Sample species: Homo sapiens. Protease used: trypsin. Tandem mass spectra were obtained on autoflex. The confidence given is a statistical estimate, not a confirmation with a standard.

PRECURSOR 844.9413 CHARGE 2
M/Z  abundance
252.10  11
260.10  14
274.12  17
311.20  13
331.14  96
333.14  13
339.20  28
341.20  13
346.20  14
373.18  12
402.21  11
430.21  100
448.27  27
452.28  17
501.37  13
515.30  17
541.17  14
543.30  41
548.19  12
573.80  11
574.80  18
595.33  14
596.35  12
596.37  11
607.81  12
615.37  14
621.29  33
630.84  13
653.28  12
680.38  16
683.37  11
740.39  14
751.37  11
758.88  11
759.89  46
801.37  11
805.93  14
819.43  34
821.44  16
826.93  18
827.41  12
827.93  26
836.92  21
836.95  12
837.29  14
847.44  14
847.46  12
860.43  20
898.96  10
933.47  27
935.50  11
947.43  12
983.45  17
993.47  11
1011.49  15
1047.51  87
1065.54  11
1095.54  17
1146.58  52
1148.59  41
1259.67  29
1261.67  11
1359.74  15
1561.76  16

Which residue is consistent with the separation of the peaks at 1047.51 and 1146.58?
The two peaks differ by 99.07; this matches valine (V), residue mass 99.07.

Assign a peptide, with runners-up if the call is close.
GLC[Carbamidomethyl]VIVNNHSFTSLK
Match probability: 99%
Lower-ranked matches: none

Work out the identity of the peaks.
- 448.27: y4
- 595.33: y5
- 819.43: y7
- 933.47: y8
- 1047.51: y9
- 1146.58: y10
- 573.80: y10(2+)
- 1259.67: y11
- 759.89: y13(2+)
- 331.14: b3
- 430.21: b4
- 543.30: b5
- 751.37: y13-17(2+)
- 515.30: a5
- 274.12: int(LC[Carbamidomethyl])

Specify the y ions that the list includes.
y4, y5, y7, y8, y9, y10, y11 and y13.